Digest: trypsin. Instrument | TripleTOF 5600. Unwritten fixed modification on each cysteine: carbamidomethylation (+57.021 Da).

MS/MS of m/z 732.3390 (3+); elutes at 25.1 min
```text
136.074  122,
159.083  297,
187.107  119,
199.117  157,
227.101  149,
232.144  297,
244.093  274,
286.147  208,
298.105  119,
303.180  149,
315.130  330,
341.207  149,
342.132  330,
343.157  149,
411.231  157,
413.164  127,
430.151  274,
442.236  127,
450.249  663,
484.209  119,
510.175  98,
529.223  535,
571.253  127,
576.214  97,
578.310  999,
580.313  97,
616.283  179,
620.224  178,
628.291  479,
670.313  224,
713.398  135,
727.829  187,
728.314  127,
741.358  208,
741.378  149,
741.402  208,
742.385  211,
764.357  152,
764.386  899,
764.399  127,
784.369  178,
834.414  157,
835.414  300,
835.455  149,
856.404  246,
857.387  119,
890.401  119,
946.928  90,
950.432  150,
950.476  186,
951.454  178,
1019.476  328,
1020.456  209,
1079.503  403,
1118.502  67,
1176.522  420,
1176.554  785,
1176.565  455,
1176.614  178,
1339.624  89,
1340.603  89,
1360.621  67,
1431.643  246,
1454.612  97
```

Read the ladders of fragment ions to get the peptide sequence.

The precursor sits at m/z 732.3390 with charge 3+, so the neutral mass is 2193.995 Da.

y ladder as read from the C-terminus, with water plus a proton (19.018) as the base:
y2 232.144: +213.126 = a gap that may be G + R, or N + V (this step gives no order)
y3 303.180: +71.036 = A
y4 450.249: +147.069 = F
y5 578.310: +128.061 = Q
y6 764.386: +186.076 = W
y7 835.414: +71.028 = A
y8 950.432: +115.018 = D
y? 1454.612: +504.180 = a stretch that the mass alone does not identify
Remaining mass between the last y ion and MH+: 740.39 = a stretch that the mass alone does not identify

b-ion series, N-terminus onward, starting at 1.007 (a proton):
b? 244.093: +243.086 = a gap that may be D + Q, or E + N, or G + W (this step gives no order)
b? 315.130: +71.037 = A
b? 430.151: +115.021 = D
b? 529.223: +99.072 = V
b? 628.291: +99.068 = V
b? 741.378: +113.087 = L/I
b? 856.404: +115.026 = D
b? 1019.476: +163.072 = Y
b? 1431.643: +412.167 = a stretch that the mass alone does not identify

The complement of y 950.432 lies 226.10 from b 1019.476: a gap that may be E + P (this step gives no order)

So far the sequence reads {243.086}ADVVLDY{226.10}DAWQFA{213.126}, with masses in place of the unread parts. Any L could be I.

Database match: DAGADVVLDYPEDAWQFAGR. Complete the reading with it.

243.086 = DAG (calculated 243.086)
226.10 = PE (calculated 226.095)
213.126 = GR (calculated 213.123)
Whole peptide: calculated 2193.997 Da, measured 2193.995.

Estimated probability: 0.99
Matched peaks:
* 136.074 = immonium Y
* 232.144 = y2
* 244.093 = b3
* 286.147 = y3-17
* 303.180 = y3
* 315.130 = b4
* 342.132 = internal PED
* 430.151 = b5
* 450.249 = y4
* 529.223 = b6
* 578.310 = y5
* 628.291 = b7
* 670.313 = y11^2+
* 727.829 = y12^2+
* 741.378 = b8
* 764.386 = y6
* 784.369 = y13^2+
* 835.414 = y7
* 856.404 = b9
* 950.432 = y8
* 1019.476 = b10
* 1079.503 = y9
* 1176.554 = y10
* 1339.624 = y11
* 1360.621 = b13
* 1431.643 = b14
* 1454.612 = y12